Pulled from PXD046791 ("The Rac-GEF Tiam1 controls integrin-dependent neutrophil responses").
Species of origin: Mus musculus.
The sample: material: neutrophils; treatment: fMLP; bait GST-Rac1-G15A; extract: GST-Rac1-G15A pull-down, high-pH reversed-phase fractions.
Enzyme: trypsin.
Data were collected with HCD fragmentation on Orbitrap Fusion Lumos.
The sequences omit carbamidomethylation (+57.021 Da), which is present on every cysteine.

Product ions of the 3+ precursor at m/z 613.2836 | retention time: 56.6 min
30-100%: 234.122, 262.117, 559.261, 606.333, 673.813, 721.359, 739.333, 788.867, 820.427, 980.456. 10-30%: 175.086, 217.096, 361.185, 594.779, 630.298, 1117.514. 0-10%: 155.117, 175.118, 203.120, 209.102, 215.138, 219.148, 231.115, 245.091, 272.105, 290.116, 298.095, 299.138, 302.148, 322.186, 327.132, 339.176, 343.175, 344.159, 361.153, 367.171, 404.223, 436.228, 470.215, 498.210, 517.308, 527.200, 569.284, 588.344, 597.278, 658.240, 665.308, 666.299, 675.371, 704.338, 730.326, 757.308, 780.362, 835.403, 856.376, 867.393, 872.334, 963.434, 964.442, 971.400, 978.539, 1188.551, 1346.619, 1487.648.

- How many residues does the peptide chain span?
  16 residues in total.

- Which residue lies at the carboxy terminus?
  Arginine (R).

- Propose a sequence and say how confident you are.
  1) NFVMSAAHCVN(+0.98)GLNFR: secure, 99%

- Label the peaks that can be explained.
    175.118 y1
  203.120 internal VM-CO
  209.102 internal AH
  231.115 internal VM
  234.122 a2
  245.091 b2-NH3
  262.117 b2
  272.105 internal MSA-H2O
  290.116 internal MSA
  298.095 internal HC
  322.186 y2
  343.175 b3-H2O
  344.159 b3-NH3
  361.153 internal MSAA
  361.185 b3
  367.171 internal SAAH
  436.228 y3
  559.261 y9 2+
  594.779 y10 2+
  606.333 y5
  630.298 y11 2+
  673.813 y12 2+
  704.338 y6-NH3
  721.359 y6
  730.326 y13-H2O 2+
  739.333 y13 2+
  788.867 y14 2+
  820.427 y7
  963.434 y8-NH3
  964.442 y8-NH3 iso1
  980.456 y8
  1117.514 y9
  1188.551 y10
  1346.619 y12

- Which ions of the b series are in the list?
  b2 and b3.

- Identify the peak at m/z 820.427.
  m/z 820.427 = y7; the last 7 residues (VNGLNFR), charge 1+.

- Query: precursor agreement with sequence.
  m/z calculated: 613.2873. Resulting error: -6.0 ppm.